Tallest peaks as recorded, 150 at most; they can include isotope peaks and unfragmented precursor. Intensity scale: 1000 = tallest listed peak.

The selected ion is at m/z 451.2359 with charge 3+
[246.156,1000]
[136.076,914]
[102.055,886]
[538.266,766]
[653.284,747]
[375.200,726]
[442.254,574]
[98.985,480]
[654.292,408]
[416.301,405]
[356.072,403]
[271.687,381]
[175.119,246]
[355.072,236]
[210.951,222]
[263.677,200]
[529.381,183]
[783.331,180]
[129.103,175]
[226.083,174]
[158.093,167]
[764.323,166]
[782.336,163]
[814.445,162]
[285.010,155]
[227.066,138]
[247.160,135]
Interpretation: KKAEIEDYEAR (prob. 99%)
Modified residues: none
Elemental formula: C58H94N16O21
Monoisotopic mass: 1350.6779 Da
Precursor mass error: +5.9 ppm
Cleavages seen: 7 of 10
Taxon: Dictyostelium discoideum
Precursor neutral mass: 1350.686 Da
Peak annotations:
ion	m/z
imm E	102.055
b2^2+	129.103
imm Y	136.076
y1-NH3	158.093
y1	175.119
y2	246.156
y2 13C	247.160
y3	375.200
y4	538.266
y5	653.284
y5 13C	654.292
y6-H2O	764.323
y6	782.336
b7	814.445

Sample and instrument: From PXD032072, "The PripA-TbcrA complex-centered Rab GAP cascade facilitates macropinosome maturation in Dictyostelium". The sample was prepared from Dictyostelium discoideum. Proteolysis: trypsin. Run on Q Exactive, fragmented with HCD.